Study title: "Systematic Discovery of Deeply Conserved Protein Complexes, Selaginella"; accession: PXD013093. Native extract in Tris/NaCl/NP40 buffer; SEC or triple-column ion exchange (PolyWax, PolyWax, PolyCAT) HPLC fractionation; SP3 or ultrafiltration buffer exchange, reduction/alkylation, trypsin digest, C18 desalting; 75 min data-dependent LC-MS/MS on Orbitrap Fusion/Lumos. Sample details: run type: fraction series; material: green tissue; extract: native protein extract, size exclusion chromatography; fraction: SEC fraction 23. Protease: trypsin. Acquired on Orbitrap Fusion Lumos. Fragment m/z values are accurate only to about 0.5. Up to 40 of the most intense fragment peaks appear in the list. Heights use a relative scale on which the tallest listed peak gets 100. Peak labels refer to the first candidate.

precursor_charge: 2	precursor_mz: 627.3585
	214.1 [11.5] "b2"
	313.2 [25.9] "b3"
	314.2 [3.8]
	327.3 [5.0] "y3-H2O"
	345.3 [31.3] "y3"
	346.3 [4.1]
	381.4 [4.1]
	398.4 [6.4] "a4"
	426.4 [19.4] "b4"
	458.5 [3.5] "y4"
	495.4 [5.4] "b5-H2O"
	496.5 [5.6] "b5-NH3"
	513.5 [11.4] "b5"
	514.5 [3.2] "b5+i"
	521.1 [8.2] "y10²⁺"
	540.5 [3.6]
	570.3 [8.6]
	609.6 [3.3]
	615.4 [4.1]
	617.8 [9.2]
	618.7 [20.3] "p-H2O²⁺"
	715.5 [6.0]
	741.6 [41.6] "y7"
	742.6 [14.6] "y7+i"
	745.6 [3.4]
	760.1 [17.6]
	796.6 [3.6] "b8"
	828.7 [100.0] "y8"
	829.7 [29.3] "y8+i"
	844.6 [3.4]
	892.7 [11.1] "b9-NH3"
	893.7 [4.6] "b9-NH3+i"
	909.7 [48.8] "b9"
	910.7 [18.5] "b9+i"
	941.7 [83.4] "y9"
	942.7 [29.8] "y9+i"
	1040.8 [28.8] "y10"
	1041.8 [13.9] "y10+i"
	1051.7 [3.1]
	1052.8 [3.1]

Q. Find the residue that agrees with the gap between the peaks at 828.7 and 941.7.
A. The gap is 113.0, which matches leucine or isoleucine (L/I), residue mass 113.1.

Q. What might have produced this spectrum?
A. VNVISPDAIPTK
Probability: 0.99

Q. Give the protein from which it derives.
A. Uncharacterized protein (SELMODRAFT_427631, D8T083), residues 222 to 233 (shared; other genes: 2).

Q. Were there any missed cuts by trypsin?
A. None.

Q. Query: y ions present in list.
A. y3, y4, y7, y8, y9 and y10.